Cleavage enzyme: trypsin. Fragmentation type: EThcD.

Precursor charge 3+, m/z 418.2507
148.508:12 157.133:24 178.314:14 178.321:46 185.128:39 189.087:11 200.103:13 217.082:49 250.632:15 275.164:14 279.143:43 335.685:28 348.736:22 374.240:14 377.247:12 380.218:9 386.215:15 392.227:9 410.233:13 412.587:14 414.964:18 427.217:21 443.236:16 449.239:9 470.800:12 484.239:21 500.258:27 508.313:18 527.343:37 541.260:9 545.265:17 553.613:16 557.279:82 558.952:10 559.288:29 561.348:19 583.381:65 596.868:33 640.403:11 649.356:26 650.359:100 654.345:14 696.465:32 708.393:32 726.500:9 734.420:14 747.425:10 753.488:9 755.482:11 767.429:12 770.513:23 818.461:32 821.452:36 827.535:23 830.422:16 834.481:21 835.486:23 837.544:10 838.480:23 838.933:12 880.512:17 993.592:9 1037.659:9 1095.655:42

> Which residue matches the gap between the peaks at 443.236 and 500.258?
Here the gap is 57.022, a match for glycine (G) with its residue mass of 57.021.

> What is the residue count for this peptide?
12 residues in total.

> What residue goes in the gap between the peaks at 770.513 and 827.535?
Delta = 57.022; match: glycine (G) (residue mass 57.021).

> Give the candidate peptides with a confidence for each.
DKIIILGGGPNR - firm

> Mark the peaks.
250.632 y5^2, 279.143 y6^2, 335.685 y7^2, 348.736 b6^2, 374.240 c3, 377.247 b7^2, 386.215 y3, 392.227 y8^2, 427.217 z4, 443.236 y4, 484.239 z5, 500.258 y5, 541.260 z6, 557.279 y6, 561.348 z11^2, 583.381 b5, 654.345 z7, 696.465 b6, 753.488 b7, 767.429 z8, 770.513 c7, 827.535 c8, 880.512 z9, 993.592 z10, 1095.655 c11

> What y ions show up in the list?
y3, y4, y5, y6, y7 and y8.